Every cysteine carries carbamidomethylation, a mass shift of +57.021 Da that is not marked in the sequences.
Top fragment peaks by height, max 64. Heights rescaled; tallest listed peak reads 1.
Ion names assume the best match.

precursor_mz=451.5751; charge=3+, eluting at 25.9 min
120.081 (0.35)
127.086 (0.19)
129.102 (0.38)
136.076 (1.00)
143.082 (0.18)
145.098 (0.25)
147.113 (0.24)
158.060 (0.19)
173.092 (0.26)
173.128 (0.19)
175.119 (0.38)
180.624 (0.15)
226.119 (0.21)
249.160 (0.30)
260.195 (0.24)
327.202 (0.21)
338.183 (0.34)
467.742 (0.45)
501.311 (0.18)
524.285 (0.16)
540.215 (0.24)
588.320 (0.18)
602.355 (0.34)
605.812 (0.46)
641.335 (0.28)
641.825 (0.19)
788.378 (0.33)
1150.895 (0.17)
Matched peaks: y1 +R at 175.119 | y3++ +EF at 226.119 | y7++ at 467.742 | y8++ +I at 524.285 | y9++ +Y at 605.812 | y10++ +A at 641.335 | b2 +AA at 143.082 | imm F at 120.081 | imm Y at 136.076
Best hit: AAYIP[Oxidation]VRDEFR, very weak, 30%
Measured neutral mass: 1351.703 Da

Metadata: organism=Olea europaea subsp. europaea. Digestion: trypsin. Instrument for these spectra: Orbitrap Exploris 240.